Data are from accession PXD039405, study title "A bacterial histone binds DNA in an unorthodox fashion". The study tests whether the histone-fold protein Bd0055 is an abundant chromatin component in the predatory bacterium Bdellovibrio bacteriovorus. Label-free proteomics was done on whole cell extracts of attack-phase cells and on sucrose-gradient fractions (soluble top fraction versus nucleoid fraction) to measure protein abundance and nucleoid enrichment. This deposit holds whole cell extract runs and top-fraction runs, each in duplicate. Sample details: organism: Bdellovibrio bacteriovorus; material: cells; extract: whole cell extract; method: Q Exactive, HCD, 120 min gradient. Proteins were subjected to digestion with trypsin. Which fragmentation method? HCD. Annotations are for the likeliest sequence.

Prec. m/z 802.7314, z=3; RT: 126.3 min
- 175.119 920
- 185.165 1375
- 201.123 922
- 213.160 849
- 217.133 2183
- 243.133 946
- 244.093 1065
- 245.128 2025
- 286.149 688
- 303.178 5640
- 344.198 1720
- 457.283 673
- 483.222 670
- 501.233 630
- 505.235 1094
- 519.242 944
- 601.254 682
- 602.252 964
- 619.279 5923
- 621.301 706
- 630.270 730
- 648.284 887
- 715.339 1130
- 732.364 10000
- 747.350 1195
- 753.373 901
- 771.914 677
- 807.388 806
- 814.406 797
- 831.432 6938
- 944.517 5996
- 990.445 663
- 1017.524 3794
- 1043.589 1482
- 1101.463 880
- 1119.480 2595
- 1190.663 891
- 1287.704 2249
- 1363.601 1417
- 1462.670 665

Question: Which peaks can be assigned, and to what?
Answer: 175.119 is y1; 185.165 is internal VL-CO; 213.160 is internal VL; 217.133 is internal PF-CO; 244.093 is internal NE; 245.128 is internal PF; 286.149 is y2-NH3; 303.178 is y2; 344.198 is internal PFV; 457.283 is internal PFVL; 501.233 is b6-H2O; 505.235 is y4; 519.242 is b6; 602.252 is y5-NH3; 619.279 is y5; 630.270 is b7-H2O; 648.284 is b7; 715.339 is y6-NH3; 732.364 is y6; 747.350 is b8; 814.406 is y7-NH3; 831.432 is y7; 944.517 is y8; 990.445 is b10; 1043.589 is y9; 1101.463 is b11-H2O; 1119.480 is b11; 1190.663 is y10; 1287.704 is y11; 1363.601 is b13; 1462.670 is b14

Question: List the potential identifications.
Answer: TSSSGVEVNEEPFVLVINSDQR (99%)

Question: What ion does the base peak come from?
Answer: The ion y6 gives the peak at m/z 732.364; it corresponds to the last 6 residues (INSDQR), charge 1+.